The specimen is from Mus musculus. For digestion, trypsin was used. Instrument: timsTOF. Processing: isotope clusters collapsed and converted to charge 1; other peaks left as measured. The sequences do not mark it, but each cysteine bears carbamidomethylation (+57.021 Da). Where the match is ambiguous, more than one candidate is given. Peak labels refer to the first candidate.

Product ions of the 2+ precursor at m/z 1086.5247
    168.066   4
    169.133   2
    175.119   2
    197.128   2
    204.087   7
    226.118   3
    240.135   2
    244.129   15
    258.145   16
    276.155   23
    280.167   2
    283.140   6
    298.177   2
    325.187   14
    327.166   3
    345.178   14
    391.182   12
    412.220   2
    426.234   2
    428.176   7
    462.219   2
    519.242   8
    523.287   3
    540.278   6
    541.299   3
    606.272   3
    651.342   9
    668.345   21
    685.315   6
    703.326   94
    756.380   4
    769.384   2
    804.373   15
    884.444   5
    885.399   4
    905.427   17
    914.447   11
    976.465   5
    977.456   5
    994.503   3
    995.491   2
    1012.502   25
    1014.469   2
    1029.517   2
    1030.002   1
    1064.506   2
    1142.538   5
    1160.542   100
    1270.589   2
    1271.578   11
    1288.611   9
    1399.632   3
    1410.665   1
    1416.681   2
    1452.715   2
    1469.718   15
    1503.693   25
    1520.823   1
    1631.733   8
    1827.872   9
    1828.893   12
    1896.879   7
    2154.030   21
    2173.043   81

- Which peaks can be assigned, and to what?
  y2 = 276.155 | y3 = 391.182 | y4 = 462.219 | y5 = 519.242 | y6 = 606.272 | y7 = 703.326 | y8 = 804.373 | y9 = 905.427 | y10 = 976.465 | y12 = 1160.542 | y13 = 1288.611 | y14 = 1416.681 | y15 = 1503.693 | y16 = 1631.733 | y18 = 1827.872 | y18^2 = 914.447 | b2 = 244.129 | b3 = 345.178 | b5 = 541.299 | b7 = 756.380 | b8 = 884.444 | b9 = 1012.502 | b14 = 1469.718 | b19 = 1896.879 | y2-18 = 258.145 | y7-18 = 685.315 | y12-18 = 1142.538 | y13-18 = 1270.589 | y13-17 = 1271.578 | y14-17 = 1399.632 | b2-18 = 226.118 | b3-18 = 327.166 | b5-18 = 523.287 | b6-18 = 651.342 | b9-18 = 994.503 | b9-17 = 995.491 | b14-17 = 1452.715 | internal PV-28 = 169.133 | internal PV = 197.128 | internal TPV-18 = 280.167 | internal TPV = 298.177 | internal PVQ = 325.187 | internal PVQS = 412.220 | internal TPVQ = 426.234 | internal PSGAD = 428.176 | internal PVQSQ = 540.278

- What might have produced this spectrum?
  DKTPVQSQQPSATTPSGADEK
Estimated probability: 0.99

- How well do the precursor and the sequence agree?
  Theory gives m/z 1086.5244; the error is then +0.3 ppm.

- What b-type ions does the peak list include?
  b2, b3, b5, b7, b8, b9, b14 and b19.

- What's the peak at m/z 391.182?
  The peak at m/z 391.182 comes from y3, that is, the last 3 residues (DEK), charge 1+.